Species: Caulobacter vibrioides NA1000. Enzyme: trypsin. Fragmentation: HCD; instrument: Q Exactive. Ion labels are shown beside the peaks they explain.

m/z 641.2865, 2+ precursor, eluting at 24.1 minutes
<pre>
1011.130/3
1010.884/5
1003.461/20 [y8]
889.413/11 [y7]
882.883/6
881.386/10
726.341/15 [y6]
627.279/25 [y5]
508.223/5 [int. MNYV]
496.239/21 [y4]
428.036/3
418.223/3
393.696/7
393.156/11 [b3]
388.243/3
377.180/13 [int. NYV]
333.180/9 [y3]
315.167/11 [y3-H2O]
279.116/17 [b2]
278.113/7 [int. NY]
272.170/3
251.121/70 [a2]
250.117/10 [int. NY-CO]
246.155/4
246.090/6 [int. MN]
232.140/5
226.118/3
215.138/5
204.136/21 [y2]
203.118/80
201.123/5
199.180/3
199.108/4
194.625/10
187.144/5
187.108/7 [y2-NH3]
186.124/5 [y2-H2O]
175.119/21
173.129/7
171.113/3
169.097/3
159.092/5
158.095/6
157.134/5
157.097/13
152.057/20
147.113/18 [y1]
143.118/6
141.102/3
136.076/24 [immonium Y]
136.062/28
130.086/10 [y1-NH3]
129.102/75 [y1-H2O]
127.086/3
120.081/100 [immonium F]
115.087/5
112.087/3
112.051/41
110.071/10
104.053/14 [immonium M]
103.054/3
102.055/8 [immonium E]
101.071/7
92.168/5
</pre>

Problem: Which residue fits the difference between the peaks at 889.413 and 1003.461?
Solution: The observed gap, 114.048, agrees with the residue mass of asparagine (N), 114.043.

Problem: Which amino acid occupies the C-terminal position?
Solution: Residue: lysine (K).

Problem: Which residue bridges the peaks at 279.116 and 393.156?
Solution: The peaks are 114.040 apart, matching asparagine (N) with residue mass 114.043.

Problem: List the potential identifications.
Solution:
1. FMNYVMYEGK	firm

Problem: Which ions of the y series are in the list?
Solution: y1, y2, y3, y4, y5, y6, y7 and y8.

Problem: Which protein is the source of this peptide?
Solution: Small ribosomal subunit protein uS7 (rpsG, B8H415), residues 26 to 35.